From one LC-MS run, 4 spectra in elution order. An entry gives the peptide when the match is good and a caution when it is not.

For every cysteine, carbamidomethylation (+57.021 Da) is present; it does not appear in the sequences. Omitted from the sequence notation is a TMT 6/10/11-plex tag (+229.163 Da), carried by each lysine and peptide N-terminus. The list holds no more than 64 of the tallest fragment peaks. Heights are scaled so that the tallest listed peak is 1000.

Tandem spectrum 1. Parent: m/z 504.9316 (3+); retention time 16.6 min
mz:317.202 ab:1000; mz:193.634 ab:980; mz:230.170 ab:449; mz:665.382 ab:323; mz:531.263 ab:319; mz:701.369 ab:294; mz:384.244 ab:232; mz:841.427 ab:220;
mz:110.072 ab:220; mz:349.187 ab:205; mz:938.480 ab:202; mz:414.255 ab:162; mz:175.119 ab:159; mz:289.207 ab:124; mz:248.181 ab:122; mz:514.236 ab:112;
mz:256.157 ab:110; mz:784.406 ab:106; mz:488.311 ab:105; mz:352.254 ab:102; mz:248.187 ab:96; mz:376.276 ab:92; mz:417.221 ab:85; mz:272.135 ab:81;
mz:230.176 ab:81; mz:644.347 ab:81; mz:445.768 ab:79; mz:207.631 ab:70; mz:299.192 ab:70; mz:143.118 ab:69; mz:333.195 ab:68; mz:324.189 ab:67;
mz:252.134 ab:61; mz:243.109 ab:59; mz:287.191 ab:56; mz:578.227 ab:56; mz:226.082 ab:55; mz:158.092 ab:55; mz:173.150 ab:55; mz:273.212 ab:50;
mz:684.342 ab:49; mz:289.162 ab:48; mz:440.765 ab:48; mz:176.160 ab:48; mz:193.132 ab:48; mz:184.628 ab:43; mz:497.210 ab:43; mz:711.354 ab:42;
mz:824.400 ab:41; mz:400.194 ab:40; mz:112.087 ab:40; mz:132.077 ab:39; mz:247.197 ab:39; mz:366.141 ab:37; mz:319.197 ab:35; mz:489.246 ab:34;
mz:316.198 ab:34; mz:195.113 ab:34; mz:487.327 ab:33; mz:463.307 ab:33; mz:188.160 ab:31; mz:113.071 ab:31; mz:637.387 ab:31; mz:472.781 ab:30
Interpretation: SPPPGM[+15.9949]GLNQNR [very strong, 99%]
Modifications: oxidation on M6 | Neutral mass: 1511.773 Da
Ion assignments:
mz:317.202 ab:1000 = b1; mz:193.634 ab:980 = none; mz:230.170 ab:449 = tag ion; mz:665.382 ab:323 = b5; mz:531.263 ab:319 = y4; mz:701.369 ab:294 = y6; mz:384.244 ab:232 = none; mz:841.427 ab:220 = y8-CH4SO;
mz:110.072 ab:220 = none; mz:349.187 ab:205 = int(PPPG); mz:938.480 ab:202 = y9-CH4SO; mz:414.255 ab:162 = b2; mz:175.119 ab:159 = y1; mz:289.207 ab:124 = a1; mz:248.181 ab:122 = none; mz:514.236 ab:112 = y4-NH3;
mz:256.157 ab:110 = none; mz:784.406 ab:106 = y7-CH4SO; mz:488.311 ab:105 = none; mz:352.254 ab:102 = none; mz:248.187 ab:96 = none; mz:376.276 ab:92 = none; mz:417.221 ab:85 = y3; mz:272.135 ab:81 = y2-NH3;
mz:230.176 ab:81 = none; mz:644.347 ab:81 = y5; mz:445.768 ab:79 = none; mz:207.631 ab:70 = none; mz:299.192 ab:70 = none; mz:143.118 ab:69 = none; mz:333.195 ab:68 = none; mz:324.189 ab:67 = none;
mz:252.134 ab:61 = int(PPG); mz:243.109 ab:59 = none; mz:287.191 ab:56 = none; mz:578.227 ab:56 = none; mz:226.082 ab:55 = none; mz:158.092 ab:55 = y1-NH3; mz:173.150 ab:55 = none; mz:273.212 ab:50 = none;
mz:684.342 ab:49 = y6-NH3; mz:289.162 ab:48 = y2; mz:440.765 ab:48 = none; mz:176.160 ab:48 = none; mz:193.132 ab:48 = none; mz:184.628 ab:43 = none; mz:497.210 ab:43 = none; mz:711.354 ab:42 = none;
mz:824.400 ab:41 = none; mz:400.194 ab:40 = y3-NH3; mz:112.087 ab:40 = imm. R-NH3; mz:132.077 ab:39 = none; mz:247.197 ab:39 = none; mz:366.141 ab:37 = none; mz:319.197 ab:35 = none; mz:489.246 ab:34 = none;
mz:316.198 ab:34 = none; mz:195.113 ab:34 = none; mz:487.327 ab:33 = none; mz:463.307 ab:33 = none; mz:188.160 ab:31 = none; mz:113.071 ab:31 = none; mz:637.387 ab:31 = a5; mz:472.781 ab:30 = none

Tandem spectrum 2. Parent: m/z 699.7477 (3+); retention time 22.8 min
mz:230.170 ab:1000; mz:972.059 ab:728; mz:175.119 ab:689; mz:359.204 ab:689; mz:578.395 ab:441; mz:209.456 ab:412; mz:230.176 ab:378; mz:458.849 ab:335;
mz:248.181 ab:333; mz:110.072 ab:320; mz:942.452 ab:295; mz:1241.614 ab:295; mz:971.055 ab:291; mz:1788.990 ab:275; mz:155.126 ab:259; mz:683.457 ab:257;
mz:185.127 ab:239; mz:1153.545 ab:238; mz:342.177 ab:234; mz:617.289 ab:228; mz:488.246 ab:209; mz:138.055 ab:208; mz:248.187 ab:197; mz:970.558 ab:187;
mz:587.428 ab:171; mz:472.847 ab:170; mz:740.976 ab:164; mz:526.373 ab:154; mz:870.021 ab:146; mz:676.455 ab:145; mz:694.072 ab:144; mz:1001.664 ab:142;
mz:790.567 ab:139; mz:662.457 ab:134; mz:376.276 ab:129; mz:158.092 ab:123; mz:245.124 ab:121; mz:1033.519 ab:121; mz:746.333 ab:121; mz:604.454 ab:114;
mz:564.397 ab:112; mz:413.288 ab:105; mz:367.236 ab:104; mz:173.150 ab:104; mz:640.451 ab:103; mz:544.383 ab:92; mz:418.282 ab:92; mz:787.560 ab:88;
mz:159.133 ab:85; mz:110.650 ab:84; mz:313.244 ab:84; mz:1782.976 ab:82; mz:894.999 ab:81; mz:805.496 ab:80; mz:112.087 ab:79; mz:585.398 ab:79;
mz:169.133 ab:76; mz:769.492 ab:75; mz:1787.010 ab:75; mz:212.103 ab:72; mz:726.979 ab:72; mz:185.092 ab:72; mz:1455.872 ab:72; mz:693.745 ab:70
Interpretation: KKPNPVEEEPSR [very strong, 99%]
Modifications: only the fixed ones | Neutral mass: 2096.221 Da
Ion assignments:
mz:230.170 ab:1000 = tag ion; mz:972.059 ab:728 = none; mz:175.119 ab:689 = y1; mz:359.204 ab:689 = y3; mz:578.395 ab:441 = b4 2+; mz:209.456 ab:412 = none; mz:230.176 ab:378 = none; mz:458.849 ab:335 = none;
mz:248.181 ab:333 = none; mz:110.072 ab:320 = none; mz:942.452 ab:295 = y8; mz:1241.614 ab:295 = none; mz:971.055 ab:291 = none; mz:1788.990 ab:275 = none; mz:155.126 ab:259 = none; mz:683.457 ab:257 = none;
mz:185.127 ab:239 = none; mz:1153.545 ab:238 = y10; mz:342.177 ab:234 = y3-NH3; mz:617.289 ab:228 = y5; mz:488.246 ab:209 = y4; mz:138.055 ab:208 = none; mz:248.187 ab:197 = none; mz:970.558 ab:187 = none;
mz:587.428 ab:171 = b1; mz:472.847 ab:170 = b2 2+; mz:740.976 ab:164 = b7 2+; mz:526.373 ab:154 = none; mz:870.021 ab:146 = b9 2+; mz:676.455 ab:145 = b6 2+; mz:694.072 ab:144 = parent-NH3 3+; mz:1001.664 ab:142 = none;
mz:790.567 ab:139 = none; mz:662.457 ab:134 = none; mz:376.276 ab:129 = none; mz:158.092 ab:123 = y1-NH3; mz:245.124 ab:121 = y2-NH3; mz:1033.519 ab:121 = none; mz:746.333 ab:121 = y6; mz:604.454 ab:114 = none;
mz:564.397 ab:112 = none; mz:413.288 ab:105 = none; mz:367.236 ab:104 = none; mz:173.150 ab:104 = none; mz:640.451 ab:103 = none; mz:544.383 ab:92 = none; mz:418.282 ab:92 = none; mz:787.560 ab:88 = none;
mz:159.133 ab:85 = none; mz:110.650 ab:84 = none; mz:313.244 ab:84 = none; mz:1782.976 ab:82 = none; mz:894.999 ab:81 = none; mz:805.496 ab:80 = b8 2+; mz:112.087 ab:79 = imm. R-NH3; mz:585.398 ab:79 = none;
mz:169.133 ab:76 = none; mz:769.492 ab:75 = none; mz:1787.010 ab:75 = none; mz:212.103 ab:72 = none; mz:726.979 ab:72 = none; mz:185.092 ab:72 = none; mz:1455.872 ab:72 = none; mz:693.745 ab:70 = parent-H2O 3+

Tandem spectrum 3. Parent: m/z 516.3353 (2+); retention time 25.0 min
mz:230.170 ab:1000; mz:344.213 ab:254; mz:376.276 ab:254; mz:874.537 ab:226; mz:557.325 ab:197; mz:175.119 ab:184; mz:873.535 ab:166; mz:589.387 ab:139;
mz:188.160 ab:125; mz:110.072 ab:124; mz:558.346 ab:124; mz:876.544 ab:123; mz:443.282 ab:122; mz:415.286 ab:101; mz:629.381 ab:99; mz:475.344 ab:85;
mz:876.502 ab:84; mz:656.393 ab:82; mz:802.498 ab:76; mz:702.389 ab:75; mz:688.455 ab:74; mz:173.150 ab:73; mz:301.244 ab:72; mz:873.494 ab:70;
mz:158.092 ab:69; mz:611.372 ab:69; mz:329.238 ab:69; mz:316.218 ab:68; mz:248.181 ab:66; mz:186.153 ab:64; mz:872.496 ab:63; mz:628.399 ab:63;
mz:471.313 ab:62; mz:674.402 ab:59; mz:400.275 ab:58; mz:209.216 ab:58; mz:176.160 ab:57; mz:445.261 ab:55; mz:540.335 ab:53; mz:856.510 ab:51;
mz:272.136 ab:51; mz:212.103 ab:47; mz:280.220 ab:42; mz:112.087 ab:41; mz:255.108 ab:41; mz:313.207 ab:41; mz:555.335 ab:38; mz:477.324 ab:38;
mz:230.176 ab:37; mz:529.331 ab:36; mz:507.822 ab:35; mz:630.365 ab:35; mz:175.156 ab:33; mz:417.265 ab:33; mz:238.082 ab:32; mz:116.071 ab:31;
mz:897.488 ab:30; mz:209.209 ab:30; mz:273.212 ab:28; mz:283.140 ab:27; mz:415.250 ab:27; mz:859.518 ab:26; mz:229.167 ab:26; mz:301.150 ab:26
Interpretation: GAGLGAK [very weak, 35%]
Neutral mass: 1030.656 Da
Ion assignments:
mz:230.170 ab:1000 = tag ion; mz:344.213 ab:254 = none; mz:376.276 ab:254 = y1; mz:874.537 ab:226 = none; mz:557.325 ab:197 = none; mz:175.119 ab:184 = none; mz:873.535 ab:166 = none; mz:589.387 ab:139 = none;
mz:188.160 ab:125 = none; mz:110.072 ab:124 = none; mz:558.346 ab:124 = none; mz:876.544 ab:123 = none; mz:443.282 ab:122 = none; mz:415.286 ab:101 = none; mz:629.381 ab:99 = none; mz:475.344 ab:85 = none;
mz:876.502 ab:84 = none; mz:656.393 ab:82 = b6; mz:802.498 ab:76 = none; mz:702.389 ab:75 = none; mz:688.455 ab:74 = none; mz:173.150 ab:73 = none; mz:301.244 ab:72 = none; mz:873.494 ab:70 = none;
mz:158.092 ab:69 = none; mz:611.372 ab:69 = none; mz:329.238 ab:69 = none; mz:316.218 ab:68 = none; mz:248.181 ab:66 = none; mz:186.153 ab:64 = none; mz:872.496 ab:63 = none; mz:628.399 ab:63 = a6;
mz:471.313 ab:62 = none; mz:674.402 ab:59 = none; mz:400.275 ab:58 = none; mz:209.216 ab:58 = none; mz:176.160 ab:57 = none; mz:445.261 ab:55 = none; mz:540.335 ab:53 = none; mz:856.510 ab:51 = none;
mz:272.136 ab:51 = none; mz:212.103 ab:47 = none; mz:280.220 ab:42 = none; mz:112.087 ab:41 = none; mz:255.108 ab:41 = none; mz:313.207 ab:41 = none; mz:555.335 ab:38 = none; mz:477.324 ab:38 = none;
mz:230.176 ab:37 = none; mz:529.331 ab:36 = none; mz:507.822 ab:35 = parent-NH3 2+; mz:630.365 ab:35 = none; mz:175.156 ab:33 = none; mz:417.265 ab:33 = none; mz:238.082 ab:32 = none; mz:116.071 ab:31 = none;
mz:897.488 ab:30 = none; mz:209.209 ab:30 = none; mz:273.212 ab:28 = none; mz:283.140 ab:27 = none; mz:415.250 ab:27 = b3; mz:859.518 ab:26 = none; mz:229.167 ab:26 = none; mz:301.150 ab:26 = none
Likely co-fragmented peptide: VAASALNR [z=2] - y1 175.119, b2 400.275, b3 471.313, b4 558.346, b5 629.381, y7 702.389, b7 856.510

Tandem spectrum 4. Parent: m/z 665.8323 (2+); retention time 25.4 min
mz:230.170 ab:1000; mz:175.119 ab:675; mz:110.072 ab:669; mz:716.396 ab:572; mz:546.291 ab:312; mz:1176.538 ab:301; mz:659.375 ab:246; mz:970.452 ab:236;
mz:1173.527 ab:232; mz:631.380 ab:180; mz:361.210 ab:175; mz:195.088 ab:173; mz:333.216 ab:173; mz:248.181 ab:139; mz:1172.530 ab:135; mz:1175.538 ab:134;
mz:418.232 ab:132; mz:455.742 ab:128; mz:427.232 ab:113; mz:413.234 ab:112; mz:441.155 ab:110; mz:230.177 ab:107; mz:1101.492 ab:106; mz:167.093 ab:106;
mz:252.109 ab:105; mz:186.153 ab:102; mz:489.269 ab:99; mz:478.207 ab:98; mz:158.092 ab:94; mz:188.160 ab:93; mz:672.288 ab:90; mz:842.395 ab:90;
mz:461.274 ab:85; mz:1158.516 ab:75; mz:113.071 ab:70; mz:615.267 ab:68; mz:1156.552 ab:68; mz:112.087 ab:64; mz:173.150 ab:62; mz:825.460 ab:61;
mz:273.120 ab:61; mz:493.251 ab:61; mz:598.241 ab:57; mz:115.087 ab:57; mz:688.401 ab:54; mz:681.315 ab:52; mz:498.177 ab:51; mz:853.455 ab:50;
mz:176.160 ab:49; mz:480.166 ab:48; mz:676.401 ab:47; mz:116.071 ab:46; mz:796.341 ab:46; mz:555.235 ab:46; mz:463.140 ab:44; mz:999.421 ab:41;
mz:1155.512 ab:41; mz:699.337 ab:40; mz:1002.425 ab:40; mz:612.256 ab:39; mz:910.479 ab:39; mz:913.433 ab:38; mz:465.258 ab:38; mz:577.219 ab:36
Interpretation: MGAGLGHGMDR [very strong, 99%]
Modifications: only the fixed ones | Neutral mass: 1329.650 Da
Ion assignments:
mz:230.170 ab:1000 = tag ion; mz:175.119 ab:675 = y1; mz:110.072 ab:669 = imm. H; mz:716.396 ab:572 = b6; mz:546.291 ab:312 = b4; mz:1176.538 ab:301 = none; mz:659.375 ab:246 = b5; mz:970.452 ab:236 = y10;
mz:1173.527 ab:232 = none; mz:631.380 ab:180 = a5; mz:361.210 ab:175 = b1; mz:195.088 ab:173 = int(GH); mz:333.216 ab:173 = a1; mz:248.181 ab:139 = none; mz:1172.530 ab:135 = none; mz:1175.538 ab:134 = none;
mz:418.232 ab:132 = b2; mz:455.742 ab:128 = b8 2+; mz:427.232 ab:113 = b7 2+; mz:413.234 ab:112 = none; mz:441.155 ab:110 = int(HGMD); mz:230.177 ab:107 = none; mz:1101.492 ab:106 = none; mz:167.093 ab:106 = int(GH-CO);
mz:252.109 ab:105 = int(GHG); mz:186.153 ab:102 = none; mz:489.269 ab:99 = b3; mz:478.207 ab:98 = y4; mz:158.092 ab:94 = y1-NH3; mz:188.160 ab:93 = none; mz:672.288 ab:90 = y6; mz:842.395 ab:90 = y8;
mz:461.274 ab:85 = a3; mz:1158.516 ab:75 = none; mz:113.071 ab:70 = none; mz:615.267 ab:68 = y5; mz:1156.552 ab:68 = b10; mz:112.087 ab:64 = imm. R-NH3; mz:173.150 ab:62 = none; mz:825.460 ab:61 = a7;
mz:273.120 ab:61 = y2-NH3; mz:493.251 ab:61 = none; mz:598.241 ab:57 = y5-NH3; mz:115.087 ab:57 = none; mz:688.401 ab:54 = a6; mz:681.315 ab:52 = none; mz:498.177 ab:51 = none; mz:853.455 ab:50 = b7;
mz:176.160 ab:49 = none; mz:480.166 ab:48 = none; mz:676.401 ab:47 = none; mz:116.071 ab:46 = none; mz:796.341 ab:46 = none; mz:555.235 ab:46 = none; mz:463.140 ab:44 = none; mz:999.421 ab:41 = none;
mz:1155.512 ab:41 = none; mz:699.337 ab:40 = none; mz:1002.425 ab:40 = none; mz:612.256 ab:39 = none; mz:910.479 ab:39 = b8; mz:913.433 ab:38 = y9; mz:465.258 ab:38 = none; mz:577.219 ab:36 = none

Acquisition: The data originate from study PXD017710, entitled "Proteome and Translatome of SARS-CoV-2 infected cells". Taxon: Homo sapiens. Recorded for this sample: run type: fraction series; material: cells; fraction: 5. The proteins had been digested by trypsin. Tandem mass spectra were obtained on Q Exactive HF by means of HCD fragmentation.